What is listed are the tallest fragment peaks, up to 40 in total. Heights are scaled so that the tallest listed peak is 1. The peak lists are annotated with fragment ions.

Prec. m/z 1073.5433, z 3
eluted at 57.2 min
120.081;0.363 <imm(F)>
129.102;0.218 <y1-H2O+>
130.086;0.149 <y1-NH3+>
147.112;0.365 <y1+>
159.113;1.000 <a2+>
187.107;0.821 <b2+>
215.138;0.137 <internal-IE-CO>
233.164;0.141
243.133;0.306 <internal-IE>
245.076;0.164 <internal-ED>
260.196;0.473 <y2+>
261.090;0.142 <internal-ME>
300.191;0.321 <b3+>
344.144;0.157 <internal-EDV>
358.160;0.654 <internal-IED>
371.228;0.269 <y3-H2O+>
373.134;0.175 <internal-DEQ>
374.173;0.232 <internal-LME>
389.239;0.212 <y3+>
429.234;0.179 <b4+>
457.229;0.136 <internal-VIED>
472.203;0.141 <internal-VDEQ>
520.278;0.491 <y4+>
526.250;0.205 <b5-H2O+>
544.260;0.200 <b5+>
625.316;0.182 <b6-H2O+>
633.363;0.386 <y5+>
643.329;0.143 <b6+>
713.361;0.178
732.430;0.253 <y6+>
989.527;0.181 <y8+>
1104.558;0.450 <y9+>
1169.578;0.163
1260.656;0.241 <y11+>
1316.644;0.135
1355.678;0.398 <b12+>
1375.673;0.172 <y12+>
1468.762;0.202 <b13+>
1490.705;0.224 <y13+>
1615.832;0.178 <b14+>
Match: SVIEDVINDVRDIFLDDGVDEQVLMELK
ID confidence: very strong, 99%
Lower-ranked matches: none
Modifications: none | Molecular formula: C140H228N34O50S | Calculated mass: 3217.6064 Da | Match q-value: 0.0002 | Source protein: Transcription initiation factor IIA subunit 1 (Gtf2a1, Q99PM3) | Organism: Mus musculus | Order not fixed by the main ion series: S1-V2, I7-D12, G18-V19, E21-Q22

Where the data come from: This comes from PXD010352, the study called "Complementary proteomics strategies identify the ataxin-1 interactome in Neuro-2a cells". This sample is of Mus musculus origin. Conditions of this sample: strain: Neuro-2a; material: cell lysate pulldown; genotype: GFP-ataxin-1[85Q] expression; treatment: arsenite; dose: 300 uM; time: 1 h arsenite after 24 h transfection; extract: GFP-trap pulldown. Enzyme: trypsin. Note that the instrument was Q Exactive.